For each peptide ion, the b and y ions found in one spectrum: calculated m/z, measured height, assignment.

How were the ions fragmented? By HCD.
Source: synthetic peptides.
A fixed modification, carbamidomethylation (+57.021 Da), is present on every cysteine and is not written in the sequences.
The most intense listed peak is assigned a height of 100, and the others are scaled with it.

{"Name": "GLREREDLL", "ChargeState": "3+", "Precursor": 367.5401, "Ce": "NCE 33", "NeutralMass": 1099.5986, "mz": [132.102, 171.113, 306.682, 327.214, 371.204, 428.717, 456.257, 485.259], "intensity": [8, 1, 3, 1, 5, 100, 1, 1], "label": ["y1", "b2", "b5 2+", "b3", "b6 2+", "b7 2+", "b4", "b8 2+"]}

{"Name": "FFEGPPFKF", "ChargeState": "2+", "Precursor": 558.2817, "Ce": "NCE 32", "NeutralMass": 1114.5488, "mz": [166.086, 294.181, 295.144, 318.181, 424.187, 441.250, 475.742, 481.208, 538.302, 578.261, 635.355, 675.314, 692.377, 821.419, 950.477, 968.488], "intensity": [12, 31, 57, 4, 8, 5, 1, 5, 24, 3, 92, 8, 80, 100, 1, 37], "label": ["y1", "y2", "b2", "y5 2+", "b3", "y3", "b8 2+", "b4", "y4", "b5", "y5", "b6", "y6", "y7", "b8", "y8"]}

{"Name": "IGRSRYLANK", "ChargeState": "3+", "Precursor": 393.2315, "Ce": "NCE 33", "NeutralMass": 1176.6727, "mz": [147.113, 171.113, 261.156, 285.677, 327.214, 332.193, 367.209, 414.246, 423.751, 445.277, 459.269, 516.291, 532.802, 570.347, 608.340, 733.410, 846.494, 917.532], "intensity": [28, 2, 6, 37, 4, 4, 25, 1, 39, 100, 51, 92, 3, 2, 2, 2, 4, 1], "label": ["y1", "b2", "y2", "b5 2+", "b3", "y3", "b6 2+", "b4", "b7 2+", "y4", "b8 2+", "b9 2+", "y9 2+", "b5", "y5", "b6", "b7", "b8"]}

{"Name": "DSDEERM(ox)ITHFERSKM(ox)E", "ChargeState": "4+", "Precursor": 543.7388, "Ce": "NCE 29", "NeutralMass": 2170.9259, "mz": [148.060, 203.066, 295.096, 318.093, 360.503, 394.185, 440.161, 471.721, 532.926, 540.251, 547.227, 575.940, 590.774, 618.954, 626.620, 647.316, 657.296, 686.307, 942.435], "intensity": [30, 17, 2, 3, 1, 1, 2, 2, 4, 15, 2, 17, 12, 26, 2, 4, 100, 28, 1], "label": ["y1", "b2", "y2", "b3", "y8 3+", "y9 3+", "b7 2+", "y7 2+", "y12 3+", "y8 2+", "b9 2+", "y13 3+", "y9 2+", "y14 3+", "b15 3+", "y10 2+", "y15 3+", "y16 3+", "y7"]}

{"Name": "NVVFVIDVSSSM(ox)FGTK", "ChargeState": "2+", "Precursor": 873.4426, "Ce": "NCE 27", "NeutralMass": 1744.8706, "mz": [147.113, 214.119, 305.182, 313.187, 452.250, 460.255, 559.324, 599.286, 672.408, 686.318, 773.350, 787.435, 860.382, 886.503, 959.450, 1074.477, 1187.561, 1286.630, 1433.698, 1532.766], "intensity": [5, 84, 5, 92, 12, 58, 37, 5, 10, 13, 30, 15, 62, 10, 28, 79, 100, 45, 81, 25], "label": ["y1", "b2", "y3", "b3", "y4", "b4", "b5", "y5", "b6", "y6", "y7", "b7", "y8", "b8", "y9", "y10", "y11", "y12", "y13", "y14"]}

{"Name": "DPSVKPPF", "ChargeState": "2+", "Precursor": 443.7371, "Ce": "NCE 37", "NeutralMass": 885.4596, "mz": [166.086, 213.087, 263.139, 264.145, 294.181, 300.119, 312.671, 360.192, 361.198, 386.224, 399.187, 488.287, 527.282, 587.355, 624.335, 674.387], "intensity": [6, 8, 28, 3, 1, 5, 1, 100, 17, 6, 1, 11, 1, 2, 2, 5], "label": ["y1", "b2", "y2", "b5 2+", "y5 2+", "b3", "b6 2+", "y3", "b7 2+", "y7 2+", "b4", "y4", "b5", "y5", "b6", "y6"]}

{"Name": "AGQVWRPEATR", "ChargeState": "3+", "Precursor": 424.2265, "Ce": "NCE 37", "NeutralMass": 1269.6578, "mz": [129.066, 175.119, 257.124, 276.167, 287.153, 347.204, 356.193, 365.204, 458.243, 476.246, 507.778, 571.807, 573.299, 600.318, 924.469], "intensity": [33, 47, 16, 4, 10, 26, 2, 21, 82, 8, 63, 15, 100, 41, 3], "label": ["b2", "y1", "b3", "y2", "y5 2+", "y3", "b4", "y6 2+", "y7 2+", "y4", "y8 2+", "y9 2+", "y5", "y10 2+", "b8"]}

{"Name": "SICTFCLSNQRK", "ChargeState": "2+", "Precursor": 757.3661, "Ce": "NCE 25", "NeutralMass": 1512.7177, "mz": [147.113, 201.123, 361.154, 545.315, 632.347, 657.308, 684.313, 745.432, 905.462, 1052.531, 1153.578, 1313.609], "intensity": [9, 10, 19, 8, 27, 100, 6, 9, 34, 20, 28, 17], "label": ["y1", "b2", "b3", "y4", "y5", "y10 2+", "b11 2+", "y6", "y7", "y8", "y9", "y10"]}

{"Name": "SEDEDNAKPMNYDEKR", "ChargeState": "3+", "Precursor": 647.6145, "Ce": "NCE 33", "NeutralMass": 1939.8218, "mz": [175.119, 216.632, 217.082, 303.214, 332.109, 355.677, 412.698, 432.257, 461.151, 478.219, 526.745, 547.283, 576.178, 590.793, 626.311, 683.333, 690.221, 710.347, 740.846, 761.258, 805.367, 824.390, 862.881, 889.353, 927.402, 955.430, 1052.483, 1180.578, 1251.615], "intensity": [12, 1, 59, 16, 19, 2, 2, 12, 3, 1, 24, 10, 2, 16, 7, 14, 1, 11, 23, 2, 20, 12, 75, 1, 4, 6, 100, 7, 2], "label": ["y1", "y3 2+", "b2", "y2", "b3", "y5 2+", "y6 2+", "y3", "b4", "y7 2+", "y8 2+", "y4", "b5", "y9 2+", "y10 2+", "y11 2+", "b6", "y5", "y12 2+", "b7", "y13 2+", "y6", "y14 2+", "b8", "y15 2+", "y7", "y8", "y9", "y10"]}